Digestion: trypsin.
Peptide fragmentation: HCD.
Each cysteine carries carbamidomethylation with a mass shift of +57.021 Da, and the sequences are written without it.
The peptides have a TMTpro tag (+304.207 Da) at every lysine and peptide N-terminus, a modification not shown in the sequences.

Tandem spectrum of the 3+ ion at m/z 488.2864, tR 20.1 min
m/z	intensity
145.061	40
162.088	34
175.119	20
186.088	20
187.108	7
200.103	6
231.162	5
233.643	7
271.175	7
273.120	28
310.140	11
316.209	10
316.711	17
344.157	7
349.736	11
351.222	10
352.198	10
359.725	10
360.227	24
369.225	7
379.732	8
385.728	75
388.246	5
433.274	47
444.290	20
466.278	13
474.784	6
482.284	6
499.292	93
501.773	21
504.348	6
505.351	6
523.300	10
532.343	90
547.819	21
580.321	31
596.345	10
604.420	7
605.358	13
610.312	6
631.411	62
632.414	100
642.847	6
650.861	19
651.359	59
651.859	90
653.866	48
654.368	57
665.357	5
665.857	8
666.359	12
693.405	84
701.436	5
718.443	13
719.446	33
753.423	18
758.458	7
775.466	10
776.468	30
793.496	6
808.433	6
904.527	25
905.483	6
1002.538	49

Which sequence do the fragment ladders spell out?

Precursor m/z 488.2864 at 3+ works out to 1461.837 Da neutral mass.

y ladder (C-terminus first), start = water + proton (19.018):
y1 175.119: +156.101 = R
y3 369.225: +194.106 = tentatively P + P
y4 466.278: +97.053 = P
y5 523.300: +57.022 = G
y6 580.321: +57.021 = G
y7 693.405: +113.084 = L/I
y8 808.433: +115.028 = D
y9 905.483: +97.050 = P
y10 1002.538: +97.055 = P
MH+ - last y ion: 460.31 = R with the terminal +304.21

From these steps alone: RPPDLGGP[gap 194.106]R. Mass does not tell L from I, so L stands for either.

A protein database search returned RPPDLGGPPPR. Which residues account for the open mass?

The gap of 194.106 is PP, calculated 194.106.
Whole peptide: calculated 1461.838 Da, measured 1461.837.

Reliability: 99%
Peak labels:
mz,ion
175.119,y_1 +R
369.225,y_3 +PP
466.278,y_4 +P
233.643,y_4++
523.300,y_5 +G
580.321,y_6 +G
693.405,y_7 +L
808.433,y_8 +D
905.483,y_9 +P
1002.538,y_10 +P
501.773,y_10++
231.162,b_1++ +R
385.728,b_4++ +PPD
499.292,b_7++ +LGG
547.819,b_8++ +P
596.345,b_9++ +P
352.198,y_3-NH3
271.175,b_2-NH3++
753.423,b_4-NH3
482.284,prec-H2O+++
310.140,PPD internal